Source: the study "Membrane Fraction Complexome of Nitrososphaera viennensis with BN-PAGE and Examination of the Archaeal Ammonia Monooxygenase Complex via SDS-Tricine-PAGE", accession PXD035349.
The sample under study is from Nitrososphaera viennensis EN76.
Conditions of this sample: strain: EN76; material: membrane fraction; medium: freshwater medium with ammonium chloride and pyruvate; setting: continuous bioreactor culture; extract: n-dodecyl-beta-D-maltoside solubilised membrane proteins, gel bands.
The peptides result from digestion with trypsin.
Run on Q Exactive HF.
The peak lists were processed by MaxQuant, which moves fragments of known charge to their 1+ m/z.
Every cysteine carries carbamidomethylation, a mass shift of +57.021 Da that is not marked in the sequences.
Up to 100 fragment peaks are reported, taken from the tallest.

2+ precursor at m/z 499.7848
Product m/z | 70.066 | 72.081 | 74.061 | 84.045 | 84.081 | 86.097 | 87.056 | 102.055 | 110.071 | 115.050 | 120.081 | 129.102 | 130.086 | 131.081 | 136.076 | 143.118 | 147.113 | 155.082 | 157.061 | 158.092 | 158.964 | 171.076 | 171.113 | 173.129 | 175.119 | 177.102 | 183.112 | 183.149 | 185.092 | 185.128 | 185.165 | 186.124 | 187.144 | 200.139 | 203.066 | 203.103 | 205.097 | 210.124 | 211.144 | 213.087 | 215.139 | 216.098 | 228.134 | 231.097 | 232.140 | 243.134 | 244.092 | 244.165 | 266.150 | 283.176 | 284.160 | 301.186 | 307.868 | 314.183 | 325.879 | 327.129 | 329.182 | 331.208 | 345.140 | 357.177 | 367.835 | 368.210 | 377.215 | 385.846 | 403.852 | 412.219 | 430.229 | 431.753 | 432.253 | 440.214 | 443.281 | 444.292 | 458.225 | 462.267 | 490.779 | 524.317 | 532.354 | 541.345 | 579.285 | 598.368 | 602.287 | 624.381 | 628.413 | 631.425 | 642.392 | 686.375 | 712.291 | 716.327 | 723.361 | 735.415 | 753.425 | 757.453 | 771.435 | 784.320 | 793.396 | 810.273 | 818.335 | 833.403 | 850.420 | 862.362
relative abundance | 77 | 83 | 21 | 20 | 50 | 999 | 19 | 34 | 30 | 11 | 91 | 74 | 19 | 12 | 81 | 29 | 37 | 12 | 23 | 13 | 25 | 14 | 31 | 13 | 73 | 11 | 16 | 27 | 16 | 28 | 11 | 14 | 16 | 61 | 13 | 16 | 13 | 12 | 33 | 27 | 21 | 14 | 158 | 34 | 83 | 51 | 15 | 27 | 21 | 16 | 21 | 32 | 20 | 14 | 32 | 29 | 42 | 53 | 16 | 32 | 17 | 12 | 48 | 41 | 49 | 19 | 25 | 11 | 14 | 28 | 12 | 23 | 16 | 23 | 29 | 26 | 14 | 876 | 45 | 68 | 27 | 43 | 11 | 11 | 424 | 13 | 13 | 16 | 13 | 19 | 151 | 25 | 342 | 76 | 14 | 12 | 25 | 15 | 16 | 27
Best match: GGIETPIVGR (99%)
Theoretical neutral mass: 997.5556 Da | Share of listed intensity explained: 73% | Bonds covered: 8 of 9 | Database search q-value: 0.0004
Fragment assignments:
m/z 70.066: immonium P
m/z 72.081: immonium V
m/z 74.061: immonium T
m/z 84.045: immonium E-H2O
m/z 86.097: immonium L/I
m/z 87.056: a(2)+
m/z 102.055: immonium E
m/z 115.050: b(2)+
m/z 143.118: GI-CO internal
m/z 158.092: y(1)-NH3+
m/z 171.113: GI internal
m/z 175.119: y(1)+
m/z 183.149: PI-CO internal
m/z 200.139: a(3)+
m/z 203.103: ET-CO internal
m/z 210.124: b(3)-H2O+
m/z 211.144: PI internal
m/z 213.087: ET-H2O internal
m/z 215.139: IE-CO internal
m/z 228.134: b(3)+
m/z 231.097: ET internal
m/z 232.140: y(2)+
m/z 243.134: IE internal
m/z 314.183: y(3)-NH3+
m/z 329.182: a(4)+
m/z 331.208: y(3)+
m/z 357.177: b(4)+
m/z 377.215: y(7)-H2O++
m/z 430.229: a(5)+
m/z 440.214: b(5)-H2O+
m/z 444.292: y(4)+
m/z 458.225: b(5)+
m/z 462.267: y(9)-H2O++
m/z 490.779: precursor-H2O++
m/z 524.317: y(5)-NH3+
m/z 541.345: y(5)+
m/z 624.381: y(6)-H2O+
m/z 642.392: y(6)+
m/z 753.425: y(7)-H2O+
m/z 771.435: y(7)+